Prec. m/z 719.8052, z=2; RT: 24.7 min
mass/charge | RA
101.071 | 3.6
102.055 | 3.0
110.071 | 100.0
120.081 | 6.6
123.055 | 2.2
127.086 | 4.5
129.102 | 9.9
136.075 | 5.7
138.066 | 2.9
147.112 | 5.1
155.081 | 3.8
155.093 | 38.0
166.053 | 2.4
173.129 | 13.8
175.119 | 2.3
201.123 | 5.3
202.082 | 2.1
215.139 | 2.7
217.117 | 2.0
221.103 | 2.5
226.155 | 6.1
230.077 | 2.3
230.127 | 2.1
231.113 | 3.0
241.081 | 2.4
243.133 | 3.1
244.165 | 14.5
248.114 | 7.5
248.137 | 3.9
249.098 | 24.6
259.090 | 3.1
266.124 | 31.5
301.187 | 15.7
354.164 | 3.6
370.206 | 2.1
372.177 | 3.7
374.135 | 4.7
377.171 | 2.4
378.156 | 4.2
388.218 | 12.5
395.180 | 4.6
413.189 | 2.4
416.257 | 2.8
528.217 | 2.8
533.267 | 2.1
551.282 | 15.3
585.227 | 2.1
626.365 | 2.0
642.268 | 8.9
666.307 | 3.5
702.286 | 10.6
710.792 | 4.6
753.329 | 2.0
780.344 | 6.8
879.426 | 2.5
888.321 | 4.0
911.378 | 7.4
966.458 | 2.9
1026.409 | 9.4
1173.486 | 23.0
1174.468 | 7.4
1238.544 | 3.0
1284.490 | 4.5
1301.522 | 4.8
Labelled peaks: y1+ +K at 147.11, y2+ +P at 244.17, y3+ +G at 301.19, y4+ +S at 388.22, y5+ +Y at 551.28, y6+ +D at 666.31, y7+ +N at 780.34, y8+ +M at 911.38, y9+ +D at 1026.41, y10+ +F at 1173.49, b2+ +HQ at 266.12, b3+ +F at 413.19, b4+ +D at 528.22, b7+ +MND at 888.32, y1-H2O+ at 129.10, y2-H2O+ at 226.16, y4-H2O+ at 370.21, y5-H2O+ at 533.27, y11-H2O++ at 642.27, b2-H2O+ at 248.11, b2-NH3+ at 249.10, b3-H2O+ at 395.18, parent-H2O++ at 710.79, internal GP-CO at 127.09, internal GP at 155.08, internal ND-CO at 202.08, internal ND at 230.08, imm(Q) at 101.07, imm(H) at 110.07, imm(F) at 120.08, imm(Y) at 136.08
Call: HQFDMNDYSGPK
Certainty: almost certain, 99%
Not ruled out: nothing close
Elemental formula: C62H87N17O21S
Backbone bonds with an ion: 10 of 11
Precursor neutral mass: 1437.596 Da

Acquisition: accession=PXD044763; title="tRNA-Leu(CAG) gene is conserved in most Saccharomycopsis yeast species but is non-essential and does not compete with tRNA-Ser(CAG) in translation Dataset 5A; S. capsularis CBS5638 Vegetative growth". Origin (species): Saccharomycopsis capsularis. The sample: strain: CBS5638; material: cells; time: 3 days (vegetative growth); medium: YPD agar. The protein sample was treated with trypsin for digestion. Which instrument and fragmentation? Q Exactive and HCD.